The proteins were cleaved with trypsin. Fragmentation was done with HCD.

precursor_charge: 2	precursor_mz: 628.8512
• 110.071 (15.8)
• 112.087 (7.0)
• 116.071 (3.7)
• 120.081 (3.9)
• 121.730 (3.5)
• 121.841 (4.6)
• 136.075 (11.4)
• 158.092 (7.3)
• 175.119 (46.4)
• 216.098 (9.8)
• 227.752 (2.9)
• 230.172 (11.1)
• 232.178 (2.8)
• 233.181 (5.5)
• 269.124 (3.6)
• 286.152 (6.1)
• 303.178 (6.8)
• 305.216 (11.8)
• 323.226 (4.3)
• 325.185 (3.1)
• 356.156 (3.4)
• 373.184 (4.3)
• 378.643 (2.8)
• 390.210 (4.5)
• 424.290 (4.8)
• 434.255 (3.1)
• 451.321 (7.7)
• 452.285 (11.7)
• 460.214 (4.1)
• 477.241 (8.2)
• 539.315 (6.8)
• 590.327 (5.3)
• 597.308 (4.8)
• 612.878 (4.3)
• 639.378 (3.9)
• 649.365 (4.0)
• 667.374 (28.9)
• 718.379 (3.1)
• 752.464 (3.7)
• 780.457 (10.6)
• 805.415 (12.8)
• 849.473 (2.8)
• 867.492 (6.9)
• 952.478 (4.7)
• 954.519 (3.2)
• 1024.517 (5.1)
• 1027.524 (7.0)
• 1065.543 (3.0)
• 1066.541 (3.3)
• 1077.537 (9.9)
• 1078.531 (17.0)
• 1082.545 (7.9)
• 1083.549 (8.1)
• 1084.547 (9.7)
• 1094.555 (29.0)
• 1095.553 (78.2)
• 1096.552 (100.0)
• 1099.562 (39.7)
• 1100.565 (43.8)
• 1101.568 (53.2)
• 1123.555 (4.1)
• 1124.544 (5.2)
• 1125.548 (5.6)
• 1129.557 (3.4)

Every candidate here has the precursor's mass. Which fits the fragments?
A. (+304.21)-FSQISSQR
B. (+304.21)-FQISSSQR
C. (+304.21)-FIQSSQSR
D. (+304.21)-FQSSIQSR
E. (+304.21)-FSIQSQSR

The answer is A.

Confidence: 0.99
Explained peaks: {"175.119": "y1", "303.178": "y2", "390.210": "y3", "477.241": "y4", "590.327": "y5", "718.379": "y6", "805.415": "y7", "452.285": "b1", "539.315": "b2", "667.374": "b3", "780.457": "b4", "867.492": "b5", "954.519": "b6", "158.092": "y1-NH3", "286.152": "y2-NH3", "373.184": "y3-NH3", "460.214": "y4-NH3", "649.365": "b3-H2O", "849.473": "b5-H2O", "1065.543": "b7-NH3", "424.290": "a1", "639.378": "a3", "752.464": "a4", "112.087": "R-NH3 immonium", "120.081": "F immonium", "305.216": "cleaved tag", "1066.541": "b7-NH3 13C"}